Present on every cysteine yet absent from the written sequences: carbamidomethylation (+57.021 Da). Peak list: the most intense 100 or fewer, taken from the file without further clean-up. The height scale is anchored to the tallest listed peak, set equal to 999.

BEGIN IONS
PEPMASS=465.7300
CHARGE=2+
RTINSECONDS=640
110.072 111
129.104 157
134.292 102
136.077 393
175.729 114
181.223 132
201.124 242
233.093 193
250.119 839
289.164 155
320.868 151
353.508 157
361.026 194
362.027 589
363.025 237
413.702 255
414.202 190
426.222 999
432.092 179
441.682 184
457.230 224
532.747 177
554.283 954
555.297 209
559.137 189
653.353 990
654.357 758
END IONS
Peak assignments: 289.164 is y2, 426.222 is y3, 554.283 is y4, 653.353 is y5, 250.119 is a2, 110.072 is Imm-H, 136.077 is Imm-Y, 654.357 is y5 iso1
Rank 1: NYVQHNR
Match confidence: 90%
Calculated mass: 929.4468 Da | Matched intensity: 57% | Cleavages seen: 4 of 6 | Protein: Splicing factor C9orf78 (C9orf78, Q9NZ63)

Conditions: The material is from Homo sapiens. The technique used to fragment the peptides was HCD.